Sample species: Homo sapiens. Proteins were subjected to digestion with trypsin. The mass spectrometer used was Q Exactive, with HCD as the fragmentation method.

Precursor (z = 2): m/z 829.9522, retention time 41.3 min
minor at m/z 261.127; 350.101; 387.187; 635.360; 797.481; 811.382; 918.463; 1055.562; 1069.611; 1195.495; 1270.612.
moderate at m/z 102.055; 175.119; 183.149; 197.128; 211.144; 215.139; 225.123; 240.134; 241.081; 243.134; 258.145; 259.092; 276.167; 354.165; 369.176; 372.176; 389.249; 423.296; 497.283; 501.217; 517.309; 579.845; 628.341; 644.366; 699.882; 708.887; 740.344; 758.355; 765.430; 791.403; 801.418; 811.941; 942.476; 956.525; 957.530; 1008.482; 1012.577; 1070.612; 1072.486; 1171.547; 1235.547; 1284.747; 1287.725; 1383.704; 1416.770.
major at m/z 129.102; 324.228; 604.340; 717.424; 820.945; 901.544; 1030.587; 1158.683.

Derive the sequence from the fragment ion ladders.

The neutral mass calculated from the precursor m/z 829.9522 and charge 2+ is 1657.890 Da.

Starting from water plus a proton (19.018), the y series reads from the C-terminus:
y1 175.119: +156.101 = R
y2 276.167: +101.048 = T
y3 389.249: +113.082 = L/I
y4 517.309: +128.060 = Q
y5 604.340: +87.031 = S
y6 717.424: +113.084 = L/I
y8 901.544: +184.120 = a gap that could be A + L/I
y9 1030.587: +129.043 = E
y10 1158.683: +128.096 = K
y11 1287.725: +129.042 = E
y12 1416.770: +129.045 = E
Beyond the last y ion, up to the whole peptide (MH+): 242.13 = a gap that could be E + L/I, or K + N

b ladder, read from the N-terminal end, beginning with a proton (1.007):
b2 243.134: +242.127 = a gap that could be E + L/I, or K + N
b3 372.176: +129.042 = E
b4 501.217: +129.041 = E
b6 758.355: +257.138 = a gap that could be E + K, or R + T
b8 942.476: +184.121 = a gap that could be A + L/I
b9 1055.562: +113.086 = L/I

The steps fix [gap 242.127]EEKE[gap 184.121]LSQLTR, where a mass stands for residues that they leave open. Mass does not tell L from I, so L stands for either.

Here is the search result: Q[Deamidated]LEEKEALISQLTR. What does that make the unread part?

242.127: Q[Deamidated]L, 242.127 by calculation
184.121: AL, 184.121 by calculation
Its calculated mass is 1657.889 Da, and the precursor gives 1657.890.

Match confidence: 99%
Peaks accounted for:
175.12	y1
276.17	y2
389.25	y3
517.31	y4
604.34	y5
717.42	y6
901.54	y8
1030.59	y9
1158.68	y10
579.85	y10(2+)
1287.73	y11
644.37	y11(2+)
1416.77	y12
708.89	y12(2+)
765.43	y13(2+)
243.13	b2
372.18	b3
501.22	b4
758.36	b6
942.48	b8
1055.56	b9
1012.58	y9-H2O
635.36	y11-H2O(2+)
699.88	y12-H2O(2+)
225.12	b2-H2O
354.17	b3-H2O
740.34	b6-H2O
811.38	b7-H2O
102.06	a1
215.14	a2
820.95	precursor-H2O(2+)
240.13	int. EK-H2O
241.08	int. EE-H2O
258.15	int. EK
259.09	int. EE
369.18	int. EEK-H2O
387.19	int. EEK